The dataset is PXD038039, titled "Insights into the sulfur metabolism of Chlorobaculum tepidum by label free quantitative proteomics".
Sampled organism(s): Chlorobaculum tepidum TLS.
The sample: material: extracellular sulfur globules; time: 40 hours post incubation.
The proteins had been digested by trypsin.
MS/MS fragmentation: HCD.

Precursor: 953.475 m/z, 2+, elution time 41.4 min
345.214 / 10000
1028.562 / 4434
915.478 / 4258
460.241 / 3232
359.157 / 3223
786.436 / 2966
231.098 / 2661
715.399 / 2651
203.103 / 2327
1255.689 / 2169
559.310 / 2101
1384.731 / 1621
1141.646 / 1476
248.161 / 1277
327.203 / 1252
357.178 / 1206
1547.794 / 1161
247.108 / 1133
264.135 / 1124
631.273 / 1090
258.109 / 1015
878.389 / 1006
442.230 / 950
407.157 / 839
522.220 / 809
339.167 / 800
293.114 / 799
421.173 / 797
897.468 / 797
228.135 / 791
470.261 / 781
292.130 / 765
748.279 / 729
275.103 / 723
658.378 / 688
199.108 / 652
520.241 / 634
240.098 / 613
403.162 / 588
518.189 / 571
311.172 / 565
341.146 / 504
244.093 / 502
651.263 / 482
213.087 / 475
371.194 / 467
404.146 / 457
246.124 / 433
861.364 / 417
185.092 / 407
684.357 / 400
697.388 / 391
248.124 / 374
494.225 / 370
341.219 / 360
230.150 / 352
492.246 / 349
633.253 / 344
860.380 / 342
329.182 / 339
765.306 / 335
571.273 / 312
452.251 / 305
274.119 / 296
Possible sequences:
  TEQYENLIEAGVVDPTK (confidence 0.99)
Modified residues: none; Formula: C83H132N20O31; Monoisotopic mass: 1904.9367 Da; Intensity explained: 91%; Cleavages seen: 14 of 16; Protein's organism: Chlorobaculum tepidum; Observed mass: 1904.935 Da; Order taken from the database: T1-E2, T16-K17
Fragment annotation: {"PT internal": 199.108, "a2": 203.103, "b2-H2O": 213.087, "NL internal": 228.135, "y2-H2O": 230.150, "b2": 231.098, "EQ-H2O internal": 240.098, "EN internal": 244.093, "y2": 248.161, "EQ internal": 258.109, "QY-CO internal": 264.135, "YE-H2O internal": 275.103, "QY internal": 292.130, "YE internal": 293.114, "y3-H2O": 327.203, "ENL-H2O internal": 339.167, "b3-H2O": 341.146, "NLI internal": 341.219, "y3": 345.214, "ENL internal": 357.178, "b3": 359.157, "IEAG internal": 371.194, "EQY-H2O internal": 403.162, "YEN internal": 407.157, "EQY internal": 421.173, "y4-H2O": 442.230, "y4": 460.241, "ENLI internal": 470.261, "a4": 494.225, "YENL internal": 520.241, "b4": 522.220, "y5": 559.310, "b5-H2O": 633.253, "b5": 651.263, "y6": 658.378, "y13-NH3++": 684.357, "y7-H2O": 697.388, "y7": 715.399, "b6-NH3": 748.279, "b6": 765.306, "y8": 786.436, "b7-H2O": 860.380, "b7-NH3": 861.364, "b7": 878.389, "y9-H2O": 897.468, "y9": 915.478, "y10": 1028.562, "y11": 1141.646, "y12": 1255.689, "y13": 1384.731, "y14": 1547.794}